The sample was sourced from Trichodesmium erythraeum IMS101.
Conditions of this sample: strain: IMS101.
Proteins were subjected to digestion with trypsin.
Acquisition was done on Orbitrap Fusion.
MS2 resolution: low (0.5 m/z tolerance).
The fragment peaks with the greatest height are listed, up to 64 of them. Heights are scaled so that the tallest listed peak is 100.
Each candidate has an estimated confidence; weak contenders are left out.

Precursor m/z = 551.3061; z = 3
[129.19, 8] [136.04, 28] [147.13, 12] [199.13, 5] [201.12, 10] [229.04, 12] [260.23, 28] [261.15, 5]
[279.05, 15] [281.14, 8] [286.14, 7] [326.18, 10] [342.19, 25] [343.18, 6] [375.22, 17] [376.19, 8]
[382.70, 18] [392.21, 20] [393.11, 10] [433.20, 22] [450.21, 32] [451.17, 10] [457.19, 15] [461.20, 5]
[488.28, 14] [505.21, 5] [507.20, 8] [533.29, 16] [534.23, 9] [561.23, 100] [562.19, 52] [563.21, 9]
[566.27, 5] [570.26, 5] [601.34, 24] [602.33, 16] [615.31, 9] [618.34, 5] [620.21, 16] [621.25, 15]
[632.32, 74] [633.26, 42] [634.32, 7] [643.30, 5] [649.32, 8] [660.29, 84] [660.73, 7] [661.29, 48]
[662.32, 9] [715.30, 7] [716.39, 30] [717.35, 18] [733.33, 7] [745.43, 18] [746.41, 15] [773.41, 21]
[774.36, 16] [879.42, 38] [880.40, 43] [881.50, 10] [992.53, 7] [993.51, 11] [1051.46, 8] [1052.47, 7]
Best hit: REFQVIYDLLDIK, probability 99%
Modifications: none
Mass error: -1.0 ppm
Intensity explained: 47%
Bond coverage: 11 of 12
Taxon: Trichodesmium erythraeum
Residues whose order the peaks leave open: R1-E2
Matched peaks: 136.04 Y immonium, 147.13 y1, 260.23 y2, 281.14 b4^2, 286.14 b2, 375.22 y3, 433.20 b3, 488.28 y4, 533.29 a4, 561.23 b4, 601.34 y5, 632.32 a5, 643.30 b5-NH3, 660.29 b5, 716.39 y6, 717.35 y6 isotope, 773.41 b6, 879.42 y7, 992.53 y8, 1051.46 b8